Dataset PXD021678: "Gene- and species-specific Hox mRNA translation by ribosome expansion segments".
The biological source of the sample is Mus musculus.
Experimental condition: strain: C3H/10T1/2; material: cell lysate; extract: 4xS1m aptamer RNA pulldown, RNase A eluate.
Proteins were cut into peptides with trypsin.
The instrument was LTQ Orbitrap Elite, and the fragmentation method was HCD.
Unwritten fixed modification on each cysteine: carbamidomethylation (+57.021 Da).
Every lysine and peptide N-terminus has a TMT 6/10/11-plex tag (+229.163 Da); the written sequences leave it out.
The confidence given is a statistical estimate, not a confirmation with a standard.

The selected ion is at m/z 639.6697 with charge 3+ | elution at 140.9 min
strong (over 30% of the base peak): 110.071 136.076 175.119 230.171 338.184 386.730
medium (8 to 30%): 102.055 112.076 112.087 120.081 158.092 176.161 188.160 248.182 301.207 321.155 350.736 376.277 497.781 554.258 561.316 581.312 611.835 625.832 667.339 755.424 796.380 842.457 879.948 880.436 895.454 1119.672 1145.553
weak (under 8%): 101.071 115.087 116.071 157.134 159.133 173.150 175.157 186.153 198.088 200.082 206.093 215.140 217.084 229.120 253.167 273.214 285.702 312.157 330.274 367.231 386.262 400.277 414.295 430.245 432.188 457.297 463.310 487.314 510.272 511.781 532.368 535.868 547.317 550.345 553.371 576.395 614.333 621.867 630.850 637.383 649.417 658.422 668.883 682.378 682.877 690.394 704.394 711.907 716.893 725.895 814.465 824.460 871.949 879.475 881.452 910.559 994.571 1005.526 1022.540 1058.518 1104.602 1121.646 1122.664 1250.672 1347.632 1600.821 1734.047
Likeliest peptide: ALRSDSYVELSEYR, firm
Modifications: only the fixed ones; Elemental formula: C81[13C]4H134N21[15N]O28; Monoisotopic mass: 1915.9842 Da; Precursor mass error: +1.6 ppm; Backbone bonds with an ion: 12 of 13; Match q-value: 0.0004; Source protein: Nuclear cap-binding protein subunit 2 (Ncbp2, Q9CQ49); Location: 8-21
Peak identities:
102.055 → immonium E
112.087 → immonium R-NH3
136.076 → immonium Y
158.092 → y1-NH3+
175.119 → y1+
217.084 → SE internal
229.120 → VE internal
230.171 → intact tag
273.214 → a1+
285.702 → b3++
301.207 → b1+
321.155 → y2-NH3+
338.184 → y2+
386.730 → b5++
414.295 → b2+
430.245 → b6++
511.781 → b7++
553.371 → b3-NH3+
554.258 → y4+
561.316 → b8++
625.832 → b9++
667.339 → y5+
682.378 → b10++
682.877 → b10++ isotope
716.893 → b11-H2O++
725.895 → b11++
755.424 → b5-NH3+
796.380 → y6+
842.457 → b6-NH3+
871.949 → b13++
895.454 → y7+
1005.526 → b7-NH3+
1022.540 → b7+
1058.518 → y8+
1104.602 → b8-NH3+
1145.553 → y9+
1250.672 → b9+
1347.632 → y11+